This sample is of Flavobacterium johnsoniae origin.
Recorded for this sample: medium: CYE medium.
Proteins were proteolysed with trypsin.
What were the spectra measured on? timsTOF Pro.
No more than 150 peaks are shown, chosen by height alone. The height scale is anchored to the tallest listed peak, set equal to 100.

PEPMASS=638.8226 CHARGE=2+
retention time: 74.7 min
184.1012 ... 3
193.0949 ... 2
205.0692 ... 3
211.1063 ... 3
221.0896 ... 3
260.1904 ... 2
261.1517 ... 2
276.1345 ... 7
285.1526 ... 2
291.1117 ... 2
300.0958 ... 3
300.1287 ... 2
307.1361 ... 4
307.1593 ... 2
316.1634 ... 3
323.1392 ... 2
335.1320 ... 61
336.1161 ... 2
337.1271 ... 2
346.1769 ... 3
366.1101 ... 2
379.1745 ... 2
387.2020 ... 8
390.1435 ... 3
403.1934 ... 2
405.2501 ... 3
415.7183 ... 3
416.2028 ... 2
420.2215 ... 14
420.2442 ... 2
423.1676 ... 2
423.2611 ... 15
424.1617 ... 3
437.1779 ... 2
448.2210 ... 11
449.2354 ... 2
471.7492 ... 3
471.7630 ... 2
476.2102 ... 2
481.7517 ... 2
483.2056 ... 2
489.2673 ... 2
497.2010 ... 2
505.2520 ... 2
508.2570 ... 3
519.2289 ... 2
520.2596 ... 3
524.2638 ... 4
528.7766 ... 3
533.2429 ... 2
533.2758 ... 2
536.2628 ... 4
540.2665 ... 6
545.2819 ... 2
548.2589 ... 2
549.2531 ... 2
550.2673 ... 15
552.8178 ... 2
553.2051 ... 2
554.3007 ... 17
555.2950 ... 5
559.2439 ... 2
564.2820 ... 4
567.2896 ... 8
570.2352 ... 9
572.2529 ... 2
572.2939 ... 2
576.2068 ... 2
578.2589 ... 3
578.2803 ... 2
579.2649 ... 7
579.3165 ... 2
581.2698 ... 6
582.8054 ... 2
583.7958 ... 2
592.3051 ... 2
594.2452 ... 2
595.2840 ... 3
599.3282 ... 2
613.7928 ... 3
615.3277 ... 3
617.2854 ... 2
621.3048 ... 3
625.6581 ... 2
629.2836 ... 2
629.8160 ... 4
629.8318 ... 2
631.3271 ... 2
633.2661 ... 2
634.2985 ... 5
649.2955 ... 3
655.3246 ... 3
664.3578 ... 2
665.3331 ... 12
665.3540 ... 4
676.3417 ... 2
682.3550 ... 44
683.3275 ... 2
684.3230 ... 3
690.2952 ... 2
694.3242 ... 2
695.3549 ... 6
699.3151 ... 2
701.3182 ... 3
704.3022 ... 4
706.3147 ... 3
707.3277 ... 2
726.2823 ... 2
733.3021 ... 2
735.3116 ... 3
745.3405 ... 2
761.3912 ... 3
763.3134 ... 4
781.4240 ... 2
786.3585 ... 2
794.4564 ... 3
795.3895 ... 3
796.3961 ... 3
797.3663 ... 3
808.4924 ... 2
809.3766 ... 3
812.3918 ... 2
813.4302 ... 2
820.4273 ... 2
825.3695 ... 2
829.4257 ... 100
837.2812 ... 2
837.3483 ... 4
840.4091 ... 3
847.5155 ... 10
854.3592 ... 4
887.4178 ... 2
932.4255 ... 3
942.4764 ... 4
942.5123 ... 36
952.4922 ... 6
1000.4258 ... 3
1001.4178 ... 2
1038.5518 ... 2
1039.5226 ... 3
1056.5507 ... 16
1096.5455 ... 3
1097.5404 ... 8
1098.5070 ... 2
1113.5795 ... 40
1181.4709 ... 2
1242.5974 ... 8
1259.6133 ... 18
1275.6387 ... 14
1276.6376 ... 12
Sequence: YGNLFQMYLK (99%)
Theoretical neutral mass: 1275.6322 Da
Precursor error: -1.2 ppm
Bonds covered: 7 of 9
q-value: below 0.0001
Order not fixed by the main ion series: Y8-K10
Peak identities:
a2: 193.09
b2: 221.09
FQ internal: 276.13
GNL internal: 285.15
a3: 307.14
b3: 335.13
y3-H2O: 405.25
a4: 420.22
QMY internal: 423.17
y3: 423.26
b4: 448.22
y7²⁺: 471.76
y8-NH3²⁺: 520.26
y8²⁺: 528.78
y4: 554.30
a5: 567.29
FQMY internal: 570.24
b5-NH3: 578.26
b5: 595.28
precursor-H2O²⁺: 629.82
y5-NH3: 665.33
y5: 682.36
b6-NH3: 706.31
y6-NH3: 812.39
y6: 829.43
b7-NH3: 837.35
y7: 942.51
b8-NH3: 1000.43
y8-NH3: 1039.52
y8: 1056.55
y9-NH3: 1096.55
y9: 1113.58
precursor: 1276.64